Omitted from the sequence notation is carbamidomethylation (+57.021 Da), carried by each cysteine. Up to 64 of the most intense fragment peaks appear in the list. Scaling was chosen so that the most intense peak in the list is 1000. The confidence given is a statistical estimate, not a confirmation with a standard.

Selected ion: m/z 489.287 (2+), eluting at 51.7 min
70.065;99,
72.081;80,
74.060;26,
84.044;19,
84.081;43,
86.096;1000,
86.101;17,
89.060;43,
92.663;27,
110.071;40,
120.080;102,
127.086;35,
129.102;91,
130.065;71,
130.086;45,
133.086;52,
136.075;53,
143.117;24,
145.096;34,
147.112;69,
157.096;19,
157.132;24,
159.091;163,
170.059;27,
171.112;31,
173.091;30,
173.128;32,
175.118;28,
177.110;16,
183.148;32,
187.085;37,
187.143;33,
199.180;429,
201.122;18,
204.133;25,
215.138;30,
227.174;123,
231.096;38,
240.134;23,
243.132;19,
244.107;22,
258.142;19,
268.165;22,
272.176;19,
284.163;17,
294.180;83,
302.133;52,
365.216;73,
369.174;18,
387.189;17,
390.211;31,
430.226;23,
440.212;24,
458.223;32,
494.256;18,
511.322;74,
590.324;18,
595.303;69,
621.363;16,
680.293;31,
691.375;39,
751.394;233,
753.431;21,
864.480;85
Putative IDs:
#1 ILGVTEAFK: 99%
Modified residues: none
Formula: C46H76N10O13
Cleavages seen: 7 of 8
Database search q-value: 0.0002
Taxon: Homo sapiens
Residues the ladder does not order: G3-V4
Annotated peaks: 86.096 is L/I immonium, 199.180 is a2, 751.394 is y7, 227.174 is b2, 120.080 is F immonium, 129.102 is y1-H2O, 864.480 is y8, 294.180 is y2, 72.081 is V immonium, 365.216 is y3, 147.112 is y1, 595.303 is y5, 302.133 is int TEA, 130.086 is y1-NH3, 84.081 is K-NH3 immonium, 231.096 is int TE, 173.128 is int VT-CO, 171.112 is int LG, 74.060 is T immonium, 143.117 is int LG-CO, 240.134 is int GVT-H2O, 84.044 is E-H2O immonium, 157.096 is int GV, 258.142 is int GVT, 201.122 is int VT, 494.256 is y4

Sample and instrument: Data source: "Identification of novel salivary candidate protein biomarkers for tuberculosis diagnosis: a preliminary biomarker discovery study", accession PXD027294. The specimen is from Homo sapiens. Experimental condition: material: saliva. The protein sample was treated with trypsin for digestion. Data were collected with HCD fragmentation on Q Exactive.